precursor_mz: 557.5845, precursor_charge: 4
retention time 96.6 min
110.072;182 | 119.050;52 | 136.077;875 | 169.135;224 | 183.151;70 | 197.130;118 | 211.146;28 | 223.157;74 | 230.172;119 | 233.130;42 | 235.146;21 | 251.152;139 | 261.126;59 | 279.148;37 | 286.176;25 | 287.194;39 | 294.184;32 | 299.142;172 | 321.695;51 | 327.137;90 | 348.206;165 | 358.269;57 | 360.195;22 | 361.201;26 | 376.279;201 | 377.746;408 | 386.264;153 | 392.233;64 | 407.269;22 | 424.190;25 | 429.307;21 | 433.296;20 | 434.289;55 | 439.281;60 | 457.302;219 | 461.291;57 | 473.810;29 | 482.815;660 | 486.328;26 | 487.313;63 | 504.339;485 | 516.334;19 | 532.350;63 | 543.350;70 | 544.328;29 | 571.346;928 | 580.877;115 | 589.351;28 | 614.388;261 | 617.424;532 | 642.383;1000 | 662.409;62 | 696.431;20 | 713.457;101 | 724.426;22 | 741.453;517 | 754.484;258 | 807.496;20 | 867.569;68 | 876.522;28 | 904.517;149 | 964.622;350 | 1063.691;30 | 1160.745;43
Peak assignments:
y(1)	376.279
y(2)	504.339
y(3)	617.424
y(4)	754.484
y(4)²⁺	377.746
y(5)	867.569
y(5)²⁺	434.289
y(6)	964.622
y(6)²⁺	482.815
y(7)	1063.691
y(7)²⁺	532.350
y(8)	1160.745
y(8)²⁺	580.877
y(9)²⁺	662.409
b(1)	287.194
b(2)	386.264
b(3)	457.302
b(4)	571.346
b(5)	642.383
b(6)	741.453
b(7)	904.517
y(2)-H2O	486.328
y(2)-NH3	487.313
b(6)-NH3	724.426
a(2)	358.269
a(3)	429.307
a(4)	543.350
a(5)	614.388
a(6)	713.457
a(7)	876.522
int(PV-CO)	169.135
int(PL-CO)	183.151
int(PV)	197.130
int(PL)	211.146
int(LH-CO)	223.157
int(YP-CO)	233.130
int(LH)	251.152
int(YP)	261.126
int(PVP)	294.184
int(YY-CO)	299.142
int(YY)	327.137
int(PLH)	348.206
int(YPV)	360.195
int(PVPL)	407.269
int(YYP)	424.190
int(PLHL)	461.291
int(PVPLH)	544.328
int(PLHLQ)	589.351
immonium H	110.072
immonium Y	136.077
intact tag	230.172
Peptide call: (tmt)-GVANAVYYPVPLHLQK(tmt) (very strong)
Formula: C100[13C]8H169N23[15N]2O25
Theoretical neutral mass: 2226.2931 Da
Precursor mass error: +7.1 ppm
Cleavages seen: 15 of 15
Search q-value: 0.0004
From protein: Glutamine--scyllo-inositol transaminase (Dhaf_4493, B8FWJ6)
Species: Desulfitobacterium hafniense
Residues whose order the peaks leave open: none

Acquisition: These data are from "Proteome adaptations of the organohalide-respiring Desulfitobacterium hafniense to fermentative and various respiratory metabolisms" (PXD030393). The sample was sourced from Desulfitobacterium hafniense DCB-2. Sample details: strain: DCB-2; material: cells; extract: OFF-Gel peptide fraction; fraction: 12. The digest was prepared with trypsin. The fragmentation method was HCD, and the measurements were made on Orbitrap Fusion Lumos.